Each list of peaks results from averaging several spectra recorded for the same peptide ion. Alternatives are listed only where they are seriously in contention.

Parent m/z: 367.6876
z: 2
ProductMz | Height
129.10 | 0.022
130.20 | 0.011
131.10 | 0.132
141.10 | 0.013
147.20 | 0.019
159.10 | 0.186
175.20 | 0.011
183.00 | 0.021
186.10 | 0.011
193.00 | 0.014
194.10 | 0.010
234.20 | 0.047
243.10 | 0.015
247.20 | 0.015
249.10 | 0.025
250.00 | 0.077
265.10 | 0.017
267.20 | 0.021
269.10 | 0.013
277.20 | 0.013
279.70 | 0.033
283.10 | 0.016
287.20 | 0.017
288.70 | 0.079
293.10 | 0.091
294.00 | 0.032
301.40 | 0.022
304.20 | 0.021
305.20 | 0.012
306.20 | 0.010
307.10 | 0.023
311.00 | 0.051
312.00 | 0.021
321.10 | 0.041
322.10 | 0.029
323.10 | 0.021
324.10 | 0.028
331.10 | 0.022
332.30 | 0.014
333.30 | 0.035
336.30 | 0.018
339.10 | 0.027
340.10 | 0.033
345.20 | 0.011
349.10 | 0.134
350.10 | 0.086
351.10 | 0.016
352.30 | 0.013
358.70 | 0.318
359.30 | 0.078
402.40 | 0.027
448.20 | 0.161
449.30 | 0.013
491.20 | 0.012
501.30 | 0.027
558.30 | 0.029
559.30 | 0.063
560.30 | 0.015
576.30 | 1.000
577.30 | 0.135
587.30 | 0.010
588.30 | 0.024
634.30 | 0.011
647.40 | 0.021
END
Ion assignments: 234.20 y2, 333.30 y3, 448.20 y4, 576.30 y5, 288.70 y5++, 647.40 y6, 159.10 b2, 501.30 b5, 588.30 b6, 558.30 y5-H2O, 559.30 y5-NH3, 131.10 a2, 358.70 prec-H2O++, 449.30 y4 M+1, 560.30 y5-NH3 M+1, 577.30 y5 M+1
Candidates, best first:
1. SAQDVSK (0.99)
Chemical formula: C29H51N9O13
Intensity explained: 64%
Taxon: Schizosaccharomyces pombe

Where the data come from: The sample was prepared from Schizosaccharomyces pombe. Fragmentation = CID. Fragment tolerance: 0.5 m/z.